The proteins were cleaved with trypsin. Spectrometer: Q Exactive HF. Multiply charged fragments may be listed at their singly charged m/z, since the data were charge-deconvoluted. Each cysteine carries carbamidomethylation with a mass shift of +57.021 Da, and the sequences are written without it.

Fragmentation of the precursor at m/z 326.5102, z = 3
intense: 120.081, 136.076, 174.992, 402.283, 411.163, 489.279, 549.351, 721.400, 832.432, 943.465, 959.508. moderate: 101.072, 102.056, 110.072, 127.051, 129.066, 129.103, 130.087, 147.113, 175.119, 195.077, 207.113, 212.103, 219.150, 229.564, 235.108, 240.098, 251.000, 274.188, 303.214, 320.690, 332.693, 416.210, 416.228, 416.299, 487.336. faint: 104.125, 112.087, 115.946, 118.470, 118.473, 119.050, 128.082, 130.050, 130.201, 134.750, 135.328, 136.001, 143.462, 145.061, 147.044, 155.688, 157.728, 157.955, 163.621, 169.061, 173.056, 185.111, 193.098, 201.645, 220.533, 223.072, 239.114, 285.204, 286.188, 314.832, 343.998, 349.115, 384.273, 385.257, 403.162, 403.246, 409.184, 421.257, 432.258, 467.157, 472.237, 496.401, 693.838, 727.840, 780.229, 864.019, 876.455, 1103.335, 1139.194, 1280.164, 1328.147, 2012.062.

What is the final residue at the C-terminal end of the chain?
It is lysine (K).

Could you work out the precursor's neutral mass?
It comes to 976.509 Da, via (m/z − 1.00728) × 3.

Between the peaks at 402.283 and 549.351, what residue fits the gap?
Peak-to-peak difference 147.068; matches phenylalanine (F), residue mass 147.068.

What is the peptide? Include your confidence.
QQGDFVRK (secure, 99%)

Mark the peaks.
y4 at 549.351, y7-NH3 at 832.432, imm F at 120.081, y6 at 721.400, y3 at 402.283, b4-H2O at 411.163, y2 at 303.214, b2-NH3 at 240.098, y1-H2O at 129.103, y1-NH3 at 130.087, y1 at 147.113, b7^2+ at 416.210, y7-H2O^2+ at 416.228, a1 at 101.072, y5^2+ at 332.693, y2-NH3 at 286.188, y2-H2O at 285.204, imm R-NH3 at 112.087, y3^2+ at 201.645, b2-H2O at 239.114, GD internal at 173.056, FVR internal at 403.246, y3-H2O at 384.273, GD-CO internal at 145.061, y3-NH3 at 385.257

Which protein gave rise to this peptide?
Glycine--tRNA ligase (Gars1, Q9CZD3), residues 63 to 70; the same sequence is also encoded elsewhere (other genes: 1).

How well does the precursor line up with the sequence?
The m/z calculates to 326.5103, so the error is -0.3 ppm.

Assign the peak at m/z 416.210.
Ion: b7^2+. m/z: 416.210. Corresponds to the first 7 residues (QQGDFVR), charge 2+.

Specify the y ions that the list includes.
y1, y2, y3, y4, y5 and y6.